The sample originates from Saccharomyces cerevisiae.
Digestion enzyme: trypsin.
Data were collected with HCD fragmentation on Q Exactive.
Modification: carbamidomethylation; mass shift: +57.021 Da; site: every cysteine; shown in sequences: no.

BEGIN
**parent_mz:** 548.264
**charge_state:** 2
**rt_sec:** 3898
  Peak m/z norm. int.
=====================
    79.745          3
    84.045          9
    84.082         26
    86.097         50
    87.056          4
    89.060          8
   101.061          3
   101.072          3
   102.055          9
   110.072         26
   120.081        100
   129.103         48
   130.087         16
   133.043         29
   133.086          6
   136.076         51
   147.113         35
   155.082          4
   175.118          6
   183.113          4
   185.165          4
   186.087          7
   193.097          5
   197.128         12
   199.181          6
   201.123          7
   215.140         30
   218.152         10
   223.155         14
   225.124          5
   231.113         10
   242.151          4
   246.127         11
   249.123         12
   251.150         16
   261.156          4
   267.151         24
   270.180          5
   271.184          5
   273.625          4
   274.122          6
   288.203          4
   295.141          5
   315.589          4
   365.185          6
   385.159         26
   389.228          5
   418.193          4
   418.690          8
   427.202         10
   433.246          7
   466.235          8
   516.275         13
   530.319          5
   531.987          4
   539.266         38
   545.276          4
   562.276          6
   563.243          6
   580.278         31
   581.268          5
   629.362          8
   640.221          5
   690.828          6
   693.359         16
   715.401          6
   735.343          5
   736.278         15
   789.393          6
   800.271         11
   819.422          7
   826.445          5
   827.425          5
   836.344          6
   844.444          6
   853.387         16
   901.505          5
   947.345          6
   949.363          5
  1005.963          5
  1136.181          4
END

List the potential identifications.
ELCINTM[+15.9949]AK, confident, 99%

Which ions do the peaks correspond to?
147.11 = y(1)+; 218.15 = y(2)+; 365.19 = y(3)+; 466.24 = y(4)+; 580.28 = y(5)+; 693.36 = y(6)+; 853.39 = y(7)+; 427.20 = y(7)++; 129.10 = y(1)-H2O+; 130.09 = y(1)-NH3+; 201.12 = y(2)-NH3+; 516.28 = y(5)-CH4SO+; 562.28 = y(5)-H2O+; 563.24 = y(5)-NH3+; 629.36 = y(6)-CH4SO+; 789.39 = y(7)-CH4SO+; 418.19 = y(7)-H2O++; 418.69 = y(7)-NH3++; 225.12 = b(2)-H2O+; 385.16 = b(3)-H2O+; 102.06 = a(1)+; 215.14 = a(2)+; 539.27 = prec-H2O++; 84.05 = immonium E-H2O; 84.08 = immonium K-NH3; 86.10 = immonium L/I; 87.06 = immonium N; 133.04 = immonium C(cam)

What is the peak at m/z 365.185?
Ion: y(3)+. m/z: 365.185. Corresponds to the last 3 residues (MAK), charge 1+.

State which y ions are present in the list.
y1, y2, y3, y4, y5, y6 and y7.